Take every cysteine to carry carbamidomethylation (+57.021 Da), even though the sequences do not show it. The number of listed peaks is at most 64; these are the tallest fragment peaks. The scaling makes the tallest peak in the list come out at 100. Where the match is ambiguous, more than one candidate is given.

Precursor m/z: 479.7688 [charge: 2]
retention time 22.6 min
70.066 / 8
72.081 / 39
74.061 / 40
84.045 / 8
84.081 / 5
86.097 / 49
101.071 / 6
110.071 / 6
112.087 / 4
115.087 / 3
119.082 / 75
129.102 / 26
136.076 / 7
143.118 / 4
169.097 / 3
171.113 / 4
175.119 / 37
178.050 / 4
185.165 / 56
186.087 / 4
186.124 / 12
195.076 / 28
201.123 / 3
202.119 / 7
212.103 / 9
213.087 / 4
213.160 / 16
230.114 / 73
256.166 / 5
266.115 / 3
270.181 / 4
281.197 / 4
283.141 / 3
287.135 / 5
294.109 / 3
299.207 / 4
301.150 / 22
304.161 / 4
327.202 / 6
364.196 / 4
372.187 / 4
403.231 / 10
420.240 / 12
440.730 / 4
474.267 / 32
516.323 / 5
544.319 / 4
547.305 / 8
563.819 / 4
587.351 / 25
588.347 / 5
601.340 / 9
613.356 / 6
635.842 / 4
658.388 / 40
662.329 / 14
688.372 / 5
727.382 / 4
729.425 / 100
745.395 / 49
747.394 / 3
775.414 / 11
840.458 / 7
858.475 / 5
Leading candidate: TQAALAVER (confident, 99%)
Chemical formula: C40H71N13O14
Calculated mass: 957.5243 Da
Mass error: -1.4 ppm
Share of listed intensity explained: 57%
Backbone bonds with an ion: 7 of 8
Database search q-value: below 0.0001
Protein's organism: Frankia alni
Measured neutral mass: 957.523 Da
Peak labels: 72.081 [imm V], 74.061 [a1], 84.045 [imm E-H2O], 86.097 [imm L/I], 101.071 [imm Q], 112.087 [imm R-NH3], 143.118 [internal AV-CO], 171.113 [internal AV], 175.119 [y1], 202.119 [a2], 212.103 [b2-H2O], 213.087 [b2-NH3], 230.114 [b2], 256.166 [internal AAL], 283.141 [b3-H2O], 287.135 [y2-NH3], 301.150 [b3], 304.161 [y2], 327.202 [internal AALA], 372.187 [b4], 403.231 [y3], 420.240 [y8-H2O²⁺], 474.267 [y4], 587.351 [y5], 658.388 [y6], 729.425 [y7], 840.458 [y8-NH3]

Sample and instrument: Organism(s): Frankia alni ACN14a. Enzymatic digestion was performed using trypsin. The mass spectrometer used for acquisition was Q Exactive.